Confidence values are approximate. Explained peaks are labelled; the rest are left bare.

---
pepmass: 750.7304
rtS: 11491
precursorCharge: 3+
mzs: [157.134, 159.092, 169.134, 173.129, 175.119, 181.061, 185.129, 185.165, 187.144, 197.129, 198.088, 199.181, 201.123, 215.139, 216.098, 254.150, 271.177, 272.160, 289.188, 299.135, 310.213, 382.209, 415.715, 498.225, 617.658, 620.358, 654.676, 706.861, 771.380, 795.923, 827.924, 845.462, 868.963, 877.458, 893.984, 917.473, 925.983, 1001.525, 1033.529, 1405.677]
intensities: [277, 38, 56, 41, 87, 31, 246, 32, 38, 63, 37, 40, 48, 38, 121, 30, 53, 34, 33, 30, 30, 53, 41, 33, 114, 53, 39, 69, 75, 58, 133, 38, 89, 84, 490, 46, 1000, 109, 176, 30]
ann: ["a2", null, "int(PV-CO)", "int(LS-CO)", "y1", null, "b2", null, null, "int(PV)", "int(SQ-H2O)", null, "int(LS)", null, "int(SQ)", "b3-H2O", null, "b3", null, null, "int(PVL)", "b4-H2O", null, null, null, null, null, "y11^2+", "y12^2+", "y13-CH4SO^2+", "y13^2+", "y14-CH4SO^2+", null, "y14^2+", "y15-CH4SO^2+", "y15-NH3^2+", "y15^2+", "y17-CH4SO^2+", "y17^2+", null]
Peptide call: ALSQPVLENGLM(+15.99)VQEFFRR (fairly high)
Modified residues: oxidation on M12
Precursor mass error: +3.0 ppm
Matched intensity: 82%
Protein: RNA-binding protein 4F (Rnp4F, Q9W4D2)
Location: 584-602
Taxon: Drosophila melanogaster
Measured neutral mass: 2249.169 Da

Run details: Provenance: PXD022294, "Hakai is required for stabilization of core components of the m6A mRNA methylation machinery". The origin of the sample is Drosophila melanogaster. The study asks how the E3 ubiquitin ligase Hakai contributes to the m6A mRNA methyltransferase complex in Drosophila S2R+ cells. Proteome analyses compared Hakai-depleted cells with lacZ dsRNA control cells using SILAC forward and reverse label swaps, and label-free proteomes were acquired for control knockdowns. Conditions of this sample: strain: S2R+; material: cells; genotype: control knockdown (lacZ dsRNA). Digestion: trypsin. Recorded with HCD fragmentation (instrument: Q Exactive Plus).